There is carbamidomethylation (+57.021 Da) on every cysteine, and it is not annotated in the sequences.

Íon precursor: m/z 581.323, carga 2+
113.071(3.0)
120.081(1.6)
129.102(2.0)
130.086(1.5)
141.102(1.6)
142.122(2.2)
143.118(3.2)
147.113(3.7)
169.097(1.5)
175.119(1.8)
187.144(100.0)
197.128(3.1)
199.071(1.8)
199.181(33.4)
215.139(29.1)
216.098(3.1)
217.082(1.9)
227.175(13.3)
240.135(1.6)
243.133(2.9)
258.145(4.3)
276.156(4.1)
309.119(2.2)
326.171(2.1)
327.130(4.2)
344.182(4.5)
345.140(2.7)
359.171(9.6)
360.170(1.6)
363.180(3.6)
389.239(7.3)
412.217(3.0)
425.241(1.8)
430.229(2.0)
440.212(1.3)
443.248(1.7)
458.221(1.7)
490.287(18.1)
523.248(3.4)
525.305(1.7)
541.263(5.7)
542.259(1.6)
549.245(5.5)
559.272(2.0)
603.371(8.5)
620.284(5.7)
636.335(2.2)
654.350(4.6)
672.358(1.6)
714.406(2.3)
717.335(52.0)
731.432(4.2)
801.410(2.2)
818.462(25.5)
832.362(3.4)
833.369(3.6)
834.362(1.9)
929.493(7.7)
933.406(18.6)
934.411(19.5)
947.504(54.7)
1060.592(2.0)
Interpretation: TLESQITLEK - very high
PTMs: none
Molecular formula: C50H88N12O19
Calculated monoisotopic mass: 1160.6289 Da
From protein: Heparan sulfate glucosamine 3-O-sulfotransferase 2 (HS3ST2, Q9Y278)
Residues: 168-177
Taxon: Homo sapiens
Stretches of unproven order: none
Fragment ions: {"y1-H2O": 129.102, "y1-NH3": 130.086, "y1": 147.113, "a2": 187.144, "b2-H2O": 197.128, "internal ES-H2O": 199.071, "b2": 215.139, "internal SQ": 216.098, "internal ES": 217.082, "internal LE": 243.133, "y2-H2O": 258.145, "y2": 276.156, "b3-H2O": 326.171, "internal ESQ-H2O": 327.130, "b3": 344.182, "internal ESQ": 345.140, "y3": 389.239, "internal SQIT": 430.229, "internal LESQ": 458.221, "y4": 490.287, "b5-H2O": 541.263, "b5": 559.272, "y5": 603.371, "b6-H2O": 654.350, "b6": 672.358, "y6-NH3": 714.406, "y6": 731.432, "y7": 818.462, "y8-H2O": 929.493, "y8": 947.504, "y9": 1060.592}

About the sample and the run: The sample was taken from Homo sapiens. The proteins were cleaved with trypsin. Acquired with HCD fragmentation.